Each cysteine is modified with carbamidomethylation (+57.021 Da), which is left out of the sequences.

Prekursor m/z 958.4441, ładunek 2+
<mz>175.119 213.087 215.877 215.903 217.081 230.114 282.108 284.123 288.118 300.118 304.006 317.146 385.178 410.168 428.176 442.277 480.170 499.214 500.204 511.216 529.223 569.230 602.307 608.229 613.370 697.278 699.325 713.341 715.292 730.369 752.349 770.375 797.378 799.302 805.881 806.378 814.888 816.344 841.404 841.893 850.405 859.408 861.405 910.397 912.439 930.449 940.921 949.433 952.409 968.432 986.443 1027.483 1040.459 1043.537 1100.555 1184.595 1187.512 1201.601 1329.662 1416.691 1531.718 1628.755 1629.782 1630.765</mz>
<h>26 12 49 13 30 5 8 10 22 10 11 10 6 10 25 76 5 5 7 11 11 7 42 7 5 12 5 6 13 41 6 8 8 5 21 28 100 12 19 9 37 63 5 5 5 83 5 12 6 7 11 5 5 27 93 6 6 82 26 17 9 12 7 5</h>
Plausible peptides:
1. TDAPDSQTGLAEQCPGIR | 0.99
Molecular formula: C77H126N24O31S
Calculated monoisotopic mass: 1914.8742 Da
Error: -0.3 ppm
Cleavages seen: 14 of 17
Protein: Cyclin-dependent kinase inhibitor 1B (CDKN1B, A6QLS3)
Order not fixed by the main ion series: T1-D2, P15-I17
Identified fragments: 175.119 = y1; 213.087 = PD internal; 217.081 = b2; 230.114 = QT internal; 282.108 = PDS-H2O internal; 284.123 = DAP internal; 288.118 = b3; 300.118 = PDS internal; 317.146 = SQT internal; 385.178 = b4; 428.176 = PDSQ internal; 442.277 = y4; 500.204 = b5; 529.223 = PDSQT internal; 569.230 = b6-H2O; 602.307 = y5; 697.278 = b7-H2O; 713.341 = y6-NH3; 715.292 = b7; 730.369 = y6; 799.302 = b8-NH3; 805.881 = y15-H2O^2; 806.378 = y15-NH3^2; 814.888 = y15^2; 816.344 = b8; 841.404 = y7-H2O; 841.893 = y16-NH3^2; 850.405 = y16^2; 859.408 = y7; 912.439 = y8-H2O; 930.449 = y8; 949.433 = prec-H2O^2; 968.432 = b10-H2O; 986.443 = b10; 1040.459 = b11-NH3; 1043.537 = y9; 1100.555 = y10; 1201.601 = y11; 1329.662 = y12; 1416.691 = y13; 1531.718 = y14; 1628.755 = y15

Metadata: The analysed material came from Bos taurus. Experimental condition: material: testes parenchyma. The digest was prepared with trypsin. Acquisition: HCD on Q Exactive.